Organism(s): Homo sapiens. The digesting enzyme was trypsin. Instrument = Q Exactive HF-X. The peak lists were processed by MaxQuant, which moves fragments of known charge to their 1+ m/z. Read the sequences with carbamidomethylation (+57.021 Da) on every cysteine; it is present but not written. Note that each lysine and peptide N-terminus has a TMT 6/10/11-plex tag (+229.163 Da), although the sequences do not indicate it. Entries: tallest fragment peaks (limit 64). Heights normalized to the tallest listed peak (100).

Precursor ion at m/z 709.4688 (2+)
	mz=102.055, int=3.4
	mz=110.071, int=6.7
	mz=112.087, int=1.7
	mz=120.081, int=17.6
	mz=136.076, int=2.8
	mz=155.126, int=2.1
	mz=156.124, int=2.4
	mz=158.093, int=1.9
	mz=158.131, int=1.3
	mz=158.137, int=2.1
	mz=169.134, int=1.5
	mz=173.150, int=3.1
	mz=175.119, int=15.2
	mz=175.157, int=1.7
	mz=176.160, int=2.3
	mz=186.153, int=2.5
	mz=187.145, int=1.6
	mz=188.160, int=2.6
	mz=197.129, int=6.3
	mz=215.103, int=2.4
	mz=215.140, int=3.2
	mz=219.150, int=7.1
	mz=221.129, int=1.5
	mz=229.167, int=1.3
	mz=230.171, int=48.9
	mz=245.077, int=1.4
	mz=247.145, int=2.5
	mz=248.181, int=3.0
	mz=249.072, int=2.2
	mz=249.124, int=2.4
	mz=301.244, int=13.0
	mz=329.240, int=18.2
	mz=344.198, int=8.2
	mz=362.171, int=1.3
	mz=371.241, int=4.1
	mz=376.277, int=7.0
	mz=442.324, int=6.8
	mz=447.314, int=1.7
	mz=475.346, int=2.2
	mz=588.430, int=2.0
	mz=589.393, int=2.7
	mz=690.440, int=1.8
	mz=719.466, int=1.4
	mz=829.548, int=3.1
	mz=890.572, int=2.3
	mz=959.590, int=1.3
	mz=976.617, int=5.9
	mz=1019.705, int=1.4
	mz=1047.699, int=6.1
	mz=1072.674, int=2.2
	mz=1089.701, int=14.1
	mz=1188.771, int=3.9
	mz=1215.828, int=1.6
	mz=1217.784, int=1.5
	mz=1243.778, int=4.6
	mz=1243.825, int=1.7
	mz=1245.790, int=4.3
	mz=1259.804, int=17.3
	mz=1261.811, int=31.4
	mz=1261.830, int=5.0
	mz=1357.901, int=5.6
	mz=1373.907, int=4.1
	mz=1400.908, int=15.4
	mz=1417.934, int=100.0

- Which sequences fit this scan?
  VIFTKPVR
How sure: high
Alternatives: -

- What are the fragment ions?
  - y_1, 175.119
- y_3, 371.241
- y_5, 829.548
- y_6, 976.617
- y_7, 1089.701
- b_1, 329.240
- b_2, 442.324
- b_3, 589.393
- b_4, 690.440
- b_5, 1047.699
- b_7, 1243.825
- y_1-NH3, 158.093
- y_6-NH3, 959.590
- y_7-NH3, 1072.674
- a_1, 301.244
- a_5, 1019.705
- a_7, 1215.828
- precursor, 1417.934
- IFTK internal, 719.466
- immonium R-NH3, 112.087
- immonium F, 120.081
- tag ion, 230.171